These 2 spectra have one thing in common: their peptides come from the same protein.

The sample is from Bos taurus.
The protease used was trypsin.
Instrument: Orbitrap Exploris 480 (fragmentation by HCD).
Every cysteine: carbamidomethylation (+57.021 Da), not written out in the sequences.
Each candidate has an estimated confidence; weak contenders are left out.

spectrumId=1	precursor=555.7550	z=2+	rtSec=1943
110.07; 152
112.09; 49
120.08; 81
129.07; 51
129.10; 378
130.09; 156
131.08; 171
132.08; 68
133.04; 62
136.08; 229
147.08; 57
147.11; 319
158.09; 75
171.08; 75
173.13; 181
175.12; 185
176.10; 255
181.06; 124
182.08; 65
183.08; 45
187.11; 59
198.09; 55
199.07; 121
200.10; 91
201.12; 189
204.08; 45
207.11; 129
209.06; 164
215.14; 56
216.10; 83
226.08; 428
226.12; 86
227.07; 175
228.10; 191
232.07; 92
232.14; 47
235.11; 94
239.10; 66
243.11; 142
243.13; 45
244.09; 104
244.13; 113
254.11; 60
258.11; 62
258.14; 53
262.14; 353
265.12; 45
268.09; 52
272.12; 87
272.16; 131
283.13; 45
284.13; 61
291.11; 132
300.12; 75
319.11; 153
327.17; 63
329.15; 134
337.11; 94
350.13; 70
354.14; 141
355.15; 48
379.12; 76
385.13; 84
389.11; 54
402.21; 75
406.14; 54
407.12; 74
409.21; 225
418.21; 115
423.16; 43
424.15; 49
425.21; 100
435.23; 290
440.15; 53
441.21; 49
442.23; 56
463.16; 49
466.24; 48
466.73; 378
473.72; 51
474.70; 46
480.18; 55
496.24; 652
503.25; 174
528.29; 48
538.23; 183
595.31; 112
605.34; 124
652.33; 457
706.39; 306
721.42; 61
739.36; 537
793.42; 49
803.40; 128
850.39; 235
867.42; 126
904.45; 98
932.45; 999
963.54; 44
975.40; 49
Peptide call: ENQSGVSFDK
Certainty: 99%
What each peak is: 496.24 = y4; 739.36 = y7; 652.33 = y6; 226.08 = b2-H2O; 129.10 = y1-H2O; 262.14 = y2; 147.11 = y1; 850.39 = y8-NH3; 409.21 = y3; 227.07 = b2-NH3; 130.09 = y1-NH3; 354.14 = b3-H2O; 867.42 = y8; 244.13 = y2-H2O; 595.31 = y5; 244.09 = b2; 425.21 = y8-H2O 2+; 216.10 = a2; 120.08 = immonium F; 350.13 = internal SFD

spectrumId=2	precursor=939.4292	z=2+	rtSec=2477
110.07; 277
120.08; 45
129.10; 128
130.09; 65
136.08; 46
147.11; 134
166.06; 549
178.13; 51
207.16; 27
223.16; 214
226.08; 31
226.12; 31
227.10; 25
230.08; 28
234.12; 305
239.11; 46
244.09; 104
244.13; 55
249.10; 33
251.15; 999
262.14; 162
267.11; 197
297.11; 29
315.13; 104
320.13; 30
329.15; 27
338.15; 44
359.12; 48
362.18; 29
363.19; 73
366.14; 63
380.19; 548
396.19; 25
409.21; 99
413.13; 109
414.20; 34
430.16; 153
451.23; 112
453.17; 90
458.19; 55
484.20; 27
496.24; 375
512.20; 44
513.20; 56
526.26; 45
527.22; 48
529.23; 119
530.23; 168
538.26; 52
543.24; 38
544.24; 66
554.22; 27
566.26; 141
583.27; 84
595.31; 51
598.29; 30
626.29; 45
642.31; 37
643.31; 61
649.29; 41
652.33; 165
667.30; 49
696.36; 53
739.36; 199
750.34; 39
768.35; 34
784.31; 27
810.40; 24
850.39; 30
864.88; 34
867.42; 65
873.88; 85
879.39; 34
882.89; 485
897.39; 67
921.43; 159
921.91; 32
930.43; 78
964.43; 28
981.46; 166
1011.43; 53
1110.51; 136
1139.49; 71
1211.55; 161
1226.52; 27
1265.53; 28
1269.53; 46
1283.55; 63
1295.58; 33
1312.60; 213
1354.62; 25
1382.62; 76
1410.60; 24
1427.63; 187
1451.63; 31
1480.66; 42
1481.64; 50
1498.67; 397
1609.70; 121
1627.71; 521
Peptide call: IHEADTTENQSGVSFDK
Certainty: 99%
What each peak is: 251.15 = b2; 380.19 = b3; 1627.71 = y15; 882.89 = y16 2+; 1498.67 = y14; 496.24 = y4; 110.07 = immonium H; 223.16 = a2; 1312.60 = y12; 739.36 = y7; 267.11 = internal HE; 1427.63 = y13; 981.46 = y9; 652.33 = y6; 262.14 = y2; 1211.55 = y11; 566.26 = b5; 1110.51 = y10; 147.11 = y1; 129.10 = y1-H2O; 1609.70 = y15-H2O; 451.23 = b4; 244.09 = internal EN; 409.21 = y3; 453.17 = internal HEAD; 873.88 = y16-H2O 2+; 930.43 = parent-H2O 2+; 1382.62 = b13; 1139.49 = b10; 897.39 = b8; 867.42 = y8; 130.09 = y1-NH3; 1283.55 = b12; 244.13 = y2-H2O; 1011.43 = b9; 538.26 = a5; 595.31 = y5; 1481.64 = y14-NH3; 667.30 = b6; 239.11 = internal HE-CO; 120.08 = immonium F; 338.15 = internal HEA; 1480.66 = y14-H2O; 649.29 = b6-H2O; 750.34 = b7-H2O; 879.39 = b8-H2O; 768.35 = b7; 1295.58 = y12-NH3; 249.10 = internal HE-H2O; 226.08 = internal EN-H2O; 1451.63 = b14-H2O; 850.39 = y8-NH3; 320.13 = internal HEA-H2O; 362.18 = b3-H2O; 964.43 = y9-NH3; 1265.53 = b12-H2O; 1226.52 = b11; 1354.62 = a13; 1410.60 = y13-NH3

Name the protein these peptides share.
Sodium/potassium-transporting ATPase subunit alpha-1 (ATP1A1, Q08DA1).

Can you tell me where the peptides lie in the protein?
IHEADTTENQSGVSFDK (395-411), ENQSGVSFDK (402-411).

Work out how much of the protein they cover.
17 of 1021 residues (2%).